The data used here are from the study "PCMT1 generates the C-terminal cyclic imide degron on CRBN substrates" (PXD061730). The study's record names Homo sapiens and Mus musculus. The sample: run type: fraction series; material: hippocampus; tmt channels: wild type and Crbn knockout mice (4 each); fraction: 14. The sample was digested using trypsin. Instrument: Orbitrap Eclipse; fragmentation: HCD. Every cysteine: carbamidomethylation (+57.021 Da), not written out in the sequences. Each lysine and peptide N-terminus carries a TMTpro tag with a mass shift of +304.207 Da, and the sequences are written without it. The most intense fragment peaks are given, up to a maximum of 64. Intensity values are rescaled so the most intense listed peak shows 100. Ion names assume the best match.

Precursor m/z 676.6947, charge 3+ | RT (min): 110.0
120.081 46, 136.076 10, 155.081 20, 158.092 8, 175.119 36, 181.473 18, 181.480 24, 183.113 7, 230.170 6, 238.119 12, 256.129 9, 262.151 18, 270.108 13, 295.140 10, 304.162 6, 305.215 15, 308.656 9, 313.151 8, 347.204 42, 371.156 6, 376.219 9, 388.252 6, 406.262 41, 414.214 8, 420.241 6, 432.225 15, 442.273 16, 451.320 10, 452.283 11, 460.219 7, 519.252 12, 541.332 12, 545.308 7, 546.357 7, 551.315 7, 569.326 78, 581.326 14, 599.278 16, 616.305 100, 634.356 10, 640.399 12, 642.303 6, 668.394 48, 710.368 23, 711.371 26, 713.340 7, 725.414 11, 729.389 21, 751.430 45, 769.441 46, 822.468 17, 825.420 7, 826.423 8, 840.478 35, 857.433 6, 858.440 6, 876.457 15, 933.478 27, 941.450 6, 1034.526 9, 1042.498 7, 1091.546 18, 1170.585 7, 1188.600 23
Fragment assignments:
y6: 616.305
b2: 569.326
b3: 668.394
b4: 769.441
F immonium: 120.081
b4-H2O: 751.430
y3: 347.204
b1: 406.262
y1: 175.119
b5: 840.478
y9: 933.478
y7-H2O: 711.371
y12: 1188.600
y7: 729.389
int. PG: 155.081
y11: 1091.546
b5-H2O: 822.468
y6-NH3: 599.278
whole tag: 305.215
y8: 876.457
int. PGD: 270.108
y5: 519.252
int. PGT-H2O: 238.119
a3: 640.399
a2: 541.332
Y immonium: 136.076
int. PGT: 256.129
y10: 1034.526
y6++: 308.656
y1-NH3: 158.092
int. PGTG: 313.151
int. PGTGF: 460.219
y12-H2O: 1170.585
b2-H2O: 551.315
int. PGDT: 371.156
y8-H2O: 858.440
Leading candidate: TYVTAPGTGFLPGDTAR, 0.99
Calculated monoisotopic mass: 2027.0648 Da | Intensity explained: 75% | Cleavages seen: 14 of 16 | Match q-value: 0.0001 | Taxon: Mus musculus | Neutral mass: 2027.062 Da